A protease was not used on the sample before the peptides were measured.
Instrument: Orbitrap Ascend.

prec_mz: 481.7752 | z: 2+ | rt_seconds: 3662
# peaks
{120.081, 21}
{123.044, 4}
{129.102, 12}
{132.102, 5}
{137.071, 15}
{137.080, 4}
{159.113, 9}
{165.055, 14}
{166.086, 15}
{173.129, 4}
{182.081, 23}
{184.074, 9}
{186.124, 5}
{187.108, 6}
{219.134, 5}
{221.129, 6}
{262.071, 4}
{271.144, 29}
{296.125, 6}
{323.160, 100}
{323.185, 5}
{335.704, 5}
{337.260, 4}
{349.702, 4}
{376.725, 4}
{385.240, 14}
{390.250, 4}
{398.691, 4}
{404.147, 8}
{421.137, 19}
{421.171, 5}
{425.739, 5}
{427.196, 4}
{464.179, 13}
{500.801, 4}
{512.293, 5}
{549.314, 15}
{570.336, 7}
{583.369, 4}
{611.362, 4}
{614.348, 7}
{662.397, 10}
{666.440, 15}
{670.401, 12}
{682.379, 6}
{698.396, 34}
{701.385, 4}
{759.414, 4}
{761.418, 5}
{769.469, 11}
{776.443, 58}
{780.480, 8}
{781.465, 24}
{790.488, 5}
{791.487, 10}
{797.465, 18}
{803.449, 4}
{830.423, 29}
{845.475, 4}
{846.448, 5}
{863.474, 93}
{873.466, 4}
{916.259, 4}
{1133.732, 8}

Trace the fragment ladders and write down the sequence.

Precursor (2+) at m/z 481.7752: neutral mass 961.536 Da.

The y series is read from the C-terminus and starts from water plus a proton (19.018):
y1 166.086: +147.068 = F
y 549.314: +383.228 = an unread stretch
y 662.397: +113.083 = L/I
y 776.443: +114.046 = N
y 863.474: +87.031 = S
What is left from the last y ion to MH+: 99.07 = V

b ladder from the N-terminus, baseline proton = 1.007:
b2 187.108: +186.101 = a mass that would fit S + V
b 570.336: +383.228 = an unread stretch
b 698.396: +128.060 = Q
b 797.465: +99.069 = V
Gap from the last b ion to MH+ - H2O: 147.07 = F

Across the two ladders, b 570.336 to the complement of y 549.314: 156.10 = R

The match is the peptide VSNIRQVF. Its calculated mass is 961.535 Da. Note that the steps do not separate L from I.

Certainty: secure, 99%
Fragment annotation: 166.09: y1; 549.31: y4; 662.40: y5; 776.44: y6; 863.47: y7; 187.11: b2; 570.34: b5; 698.40: b6; 349.70: b6^2+; 797.47: b7; 759.41: y6-NH3; 846.45: y7-NH3; 159.11: a2; 670.40: a6; 769.47: a7; 512.29: internal NIRQ; 120.08: F immonium